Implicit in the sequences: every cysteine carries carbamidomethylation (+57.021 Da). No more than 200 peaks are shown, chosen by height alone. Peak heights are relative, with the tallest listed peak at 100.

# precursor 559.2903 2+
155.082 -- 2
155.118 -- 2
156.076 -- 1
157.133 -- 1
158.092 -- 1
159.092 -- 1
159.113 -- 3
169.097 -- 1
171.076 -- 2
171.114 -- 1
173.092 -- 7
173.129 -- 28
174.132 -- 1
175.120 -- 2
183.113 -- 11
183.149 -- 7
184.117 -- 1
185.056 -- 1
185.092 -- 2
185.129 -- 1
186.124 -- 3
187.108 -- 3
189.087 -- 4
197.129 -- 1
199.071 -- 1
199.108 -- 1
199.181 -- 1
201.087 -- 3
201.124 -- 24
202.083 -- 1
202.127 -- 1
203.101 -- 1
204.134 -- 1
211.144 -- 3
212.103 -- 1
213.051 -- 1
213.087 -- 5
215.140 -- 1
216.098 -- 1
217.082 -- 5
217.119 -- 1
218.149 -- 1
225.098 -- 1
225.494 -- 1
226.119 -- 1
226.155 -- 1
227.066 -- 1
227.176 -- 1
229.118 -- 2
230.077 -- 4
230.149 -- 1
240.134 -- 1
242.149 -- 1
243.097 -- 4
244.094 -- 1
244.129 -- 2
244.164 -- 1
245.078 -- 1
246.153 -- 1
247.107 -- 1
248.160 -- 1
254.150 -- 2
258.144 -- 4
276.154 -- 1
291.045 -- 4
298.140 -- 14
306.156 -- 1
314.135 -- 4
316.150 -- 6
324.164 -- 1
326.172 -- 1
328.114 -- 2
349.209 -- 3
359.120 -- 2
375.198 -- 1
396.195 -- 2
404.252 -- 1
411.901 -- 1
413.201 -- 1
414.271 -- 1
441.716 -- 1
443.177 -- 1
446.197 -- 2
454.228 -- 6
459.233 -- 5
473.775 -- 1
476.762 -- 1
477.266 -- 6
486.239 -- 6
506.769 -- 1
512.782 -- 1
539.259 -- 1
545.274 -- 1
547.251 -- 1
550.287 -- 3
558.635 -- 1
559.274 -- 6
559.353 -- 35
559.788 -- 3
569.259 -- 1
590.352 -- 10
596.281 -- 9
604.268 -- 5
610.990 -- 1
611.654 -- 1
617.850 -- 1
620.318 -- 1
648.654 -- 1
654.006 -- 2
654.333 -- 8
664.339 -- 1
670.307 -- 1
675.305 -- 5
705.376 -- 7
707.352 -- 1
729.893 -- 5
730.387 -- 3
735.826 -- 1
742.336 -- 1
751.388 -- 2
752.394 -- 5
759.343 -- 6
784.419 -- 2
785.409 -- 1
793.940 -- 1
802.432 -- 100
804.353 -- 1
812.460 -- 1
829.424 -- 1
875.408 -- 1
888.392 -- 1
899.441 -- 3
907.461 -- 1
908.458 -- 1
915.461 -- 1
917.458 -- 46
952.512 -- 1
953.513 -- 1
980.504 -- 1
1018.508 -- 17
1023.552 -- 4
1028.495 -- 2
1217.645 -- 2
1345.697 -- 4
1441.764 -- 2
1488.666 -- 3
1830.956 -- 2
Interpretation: VTDPDIQTTK
Confidence: 99%
Chemical formula: C47H80N12O19 | Theoretical neutral mass: 1116.5663 Da | Precursor error: -0.2 ppm | Bond coverage: 8 of 9 | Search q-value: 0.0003 | Source protein: Serpin I2 (Serpini2, Q9JK88) | Position in protein: 389-398 | Order not shown by the fragments: T9-K10
Annotation: a2 = 173.129, a2 isotope = 174.132, b2-H2O = 183.113, b2-H2O isotope = 184.117, internal DP-CO = 185.092, internal TD-CO = 189.087, internal TD-H2O = 199.071, b2 = 201.124, b2 isotope = 202.127, internal TT = 203.101, internal DP = 213.087, internal TD = 217.082, internal DI = 229.118, y2-H2O = 230.149, internal IQ = 242.149, y2 = 248.160, b3-H2O = 298.140, internal TDP = 314.135, b3 = 316.150, internal PDI = 326.172, internal DPD = 328.114, y3 = 349.209, b4 = 413.201, internal PDIQ = 454.228, y8^2 = 459.233, y4 = 477.266, p-H2O^2 = 550.287, y5 = 590.352, y6 = 705.376, y7-H2O = 784.419, y7-NH3 = 785.409, y7 = 802.432, y8-H2O = 899.441, y8 = 917.458, y9 = 1018.508

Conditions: Species of origin: Mus musculus. Experimental condition: strain: NOD; material: pancreatic islets. The protease used was trypsin. Mass spectrometer: timsTOF. The software merged each recognised isotope cluster into one peak at charge 1.